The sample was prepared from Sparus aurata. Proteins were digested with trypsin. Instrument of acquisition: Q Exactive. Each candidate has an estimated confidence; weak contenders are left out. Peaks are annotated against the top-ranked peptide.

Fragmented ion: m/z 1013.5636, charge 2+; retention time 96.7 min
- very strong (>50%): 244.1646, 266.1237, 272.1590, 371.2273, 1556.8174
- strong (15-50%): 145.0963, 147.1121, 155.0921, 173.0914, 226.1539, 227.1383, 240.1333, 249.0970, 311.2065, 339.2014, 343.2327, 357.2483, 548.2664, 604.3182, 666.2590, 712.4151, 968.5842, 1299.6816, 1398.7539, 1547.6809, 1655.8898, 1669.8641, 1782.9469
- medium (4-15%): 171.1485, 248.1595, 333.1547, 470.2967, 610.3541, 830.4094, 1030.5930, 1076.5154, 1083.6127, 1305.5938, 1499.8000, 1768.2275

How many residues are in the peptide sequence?
It has 19 residues.

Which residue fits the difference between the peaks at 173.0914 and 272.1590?
That is a gap of 99.0676, so it matches valine (V) (residue mass 99.0684).

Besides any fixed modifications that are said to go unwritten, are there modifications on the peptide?
No, there is none to report.

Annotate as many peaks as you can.
y1 +K 147.1121, y2 +P 244.1646, y3 +L 357.2483, y8 968.5842, y9 +D 1083.6127, y11 +TD 1299.6816, y12 +V 1398.7539, y13 +T 1499.8000, y14 +G 1556.8174, y15 +V 1655.8898, b2 +TA 173.0914, b3 +V 272.1590, b4 +V 371.2273, b5 +V 470.2967, b16 1669.8641, b17 +L 1782.9469, y2-H2O 226.1539, y2-NH3 227.1383, b7-H2O 610.3541, a2 145.0963, a4 343.2327

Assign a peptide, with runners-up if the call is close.
TAVVVGTVTDDVRIQDLPK 0.99

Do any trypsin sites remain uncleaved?
The peptide has 1, after R13.

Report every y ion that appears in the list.
y1, y2, y3, y8, y9, y11, y12, y13, y14 and y15.

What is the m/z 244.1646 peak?
Identity of m/z 244.1646: y2 - the last 2 residues (PK), charge 1+.

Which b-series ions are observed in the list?
b2, b3, b4, b5, b16 and b17.